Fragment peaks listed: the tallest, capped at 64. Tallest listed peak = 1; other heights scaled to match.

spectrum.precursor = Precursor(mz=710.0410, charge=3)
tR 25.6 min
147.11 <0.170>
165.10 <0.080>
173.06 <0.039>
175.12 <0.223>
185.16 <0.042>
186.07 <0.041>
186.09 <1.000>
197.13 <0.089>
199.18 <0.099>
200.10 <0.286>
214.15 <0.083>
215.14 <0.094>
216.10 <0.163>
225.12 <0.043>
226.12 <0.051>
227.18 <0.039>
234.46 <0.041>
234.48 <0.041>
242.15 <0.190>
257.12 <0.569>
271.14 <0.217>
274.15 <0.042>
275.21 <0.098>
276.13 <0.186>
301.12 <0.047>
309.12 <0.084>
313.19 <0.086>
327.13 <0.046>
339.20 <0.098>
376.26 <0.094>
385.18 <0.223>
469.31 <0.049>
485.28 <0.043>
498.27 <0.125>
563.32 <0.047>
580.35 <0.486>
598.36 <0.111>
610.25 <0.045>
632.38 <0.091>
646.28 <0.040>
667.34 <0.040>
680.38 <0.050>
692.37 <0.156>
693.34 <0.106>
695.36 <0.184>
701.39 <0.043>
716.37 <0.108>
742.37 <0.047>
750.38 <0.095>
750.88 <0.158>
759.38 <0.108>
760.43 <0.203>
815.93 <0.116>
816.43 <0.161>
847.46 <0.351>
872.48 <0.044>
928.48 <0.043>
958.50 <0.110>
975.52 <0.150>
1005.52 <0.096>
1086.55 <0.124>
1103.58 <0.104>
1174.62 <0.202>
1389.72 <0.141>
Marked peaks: y1 +K 147.11; y2 +K 275.21; y3 +T 376.26; y5 +QQ 632.38; y7 +GA 760.43; y8 +S 847.46; y9 +Q 975.52; y10 +Q 1103.58; y11 +A 1174.62; y13 +SQ 1389.72; y13++ 695.36; y14++ +Q 759.38; y15++ +L 815.93; y16++ +L 872.48; b2 +[Carbamyl]-AA 186.09; b3 +A 257.12; b4 +Q 385.18; b5 +L 498.27; y9-NH3 958.50; y10-NH3 1086.55; y14-H2O++ 750.38; internal LL-CO 199.18; internal AQ 200.10; internal QL-CO 214.15; internal QS 216.10; internal LL 227.18; internal QL 242.15; internal AAQ 271.14; internal AQL 313.19; y14-H2O++ isotope 750.88; y15++ isotope 816.43
Possible peptides:
  [Carbamyl]-AAAQLLQSQAQQSGAQQTKK [0.99]
Modifications: carbamylation on the N-terminus
Calculated mass: 2127.1032 Da
Error: -1.0 ppm
Matched intensity: 67%
Taxon: Homo sapiens

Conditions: The specimen is from Homo sapiens. Experimental condition: material: lung tissue; clinical group: lung squamous cell carcinoma tumor; method: label-free LC-MS/MS, Q Exactive, basic reversed-phase fractionation; fraction: bRPLC fraction 10. Protease for the digest: trypsin. Fragmentation = HCD.